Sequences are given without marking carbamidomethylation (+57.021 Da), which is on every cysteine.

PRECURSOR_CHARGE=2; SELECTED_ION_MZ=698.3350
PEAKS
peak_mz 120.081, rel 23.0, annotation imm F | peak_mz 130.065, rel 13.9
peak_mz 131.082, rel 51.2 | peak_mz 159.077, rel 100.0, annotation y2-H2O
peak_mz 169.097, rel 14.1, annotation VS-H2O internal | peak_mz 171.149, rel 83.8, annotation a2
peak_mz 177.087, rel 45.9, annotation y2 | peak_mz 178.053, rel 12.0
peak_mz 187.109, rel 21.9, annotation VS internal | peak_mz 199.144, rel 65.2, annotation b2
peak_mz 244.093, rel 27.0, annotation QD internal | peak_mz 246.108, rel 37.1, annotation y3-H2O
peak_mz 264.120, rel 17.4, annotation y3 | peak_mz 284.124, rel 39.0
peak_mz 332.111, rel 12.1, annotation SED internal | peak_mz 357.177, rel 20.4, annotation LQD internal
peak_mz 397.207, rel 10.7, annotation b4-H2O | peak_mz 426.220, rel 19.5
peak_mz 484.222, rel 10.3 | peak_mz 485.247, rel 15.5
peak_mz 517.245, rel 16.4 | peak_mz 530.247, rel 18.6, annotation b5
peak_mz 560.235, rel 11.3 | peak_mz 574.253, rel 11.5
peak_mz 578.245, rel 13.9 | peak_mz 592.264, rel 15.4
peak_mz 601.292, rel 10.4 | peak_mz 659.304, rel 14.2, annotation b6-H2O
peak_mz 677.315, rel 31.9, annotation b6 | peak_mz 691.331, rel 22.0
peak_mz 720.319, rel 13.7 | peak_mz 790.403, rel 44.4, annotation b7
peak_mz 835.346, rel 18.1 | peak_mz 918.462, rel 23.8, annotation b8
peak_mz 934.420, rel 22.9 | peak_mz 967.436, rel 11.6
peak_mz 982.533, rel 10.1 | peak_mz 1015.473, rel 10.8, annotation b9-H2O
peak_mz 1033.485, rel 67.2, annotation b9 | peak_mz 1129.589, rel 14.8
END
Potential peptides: {"VVSEDFLQDVSAS": "high, 99%"}
Modified residues: none | Calculated monoisotopic mass: 1394.6565 Da | Share of listed intensity explained: 66% | Bond coverage: 8 of 12 | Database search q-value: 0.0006 | Organism: Homo sapiens | Precursor neutral mass: 1394.655 Da | Cleavage: one end was not made by the enzyme | Residues whose order the peaks leave open: S3-D5, A12-S13

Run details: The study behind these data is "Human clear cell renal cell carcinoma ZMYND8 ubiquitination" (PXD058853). Sample from Homo sapiens. The study asks how the ubiquitin ligase adaptor SPOP modifies ZMYND8 in clear cell renal cell carcinoma and drives mTOR inhibitor resistance. For this dataset, tagged ZMYND8 was co-expressed with ubiquitin and SPOP in 293T cells and immunopurified (anti-HA or anti-Flag) to map ubiquitination sites. Protein cleavage by trypsin. The measurements were made on LTQ Orbitrap Elite. Fragment m/z values are singly charged equivalents where a charge could be assigned, and as recorded otherwise.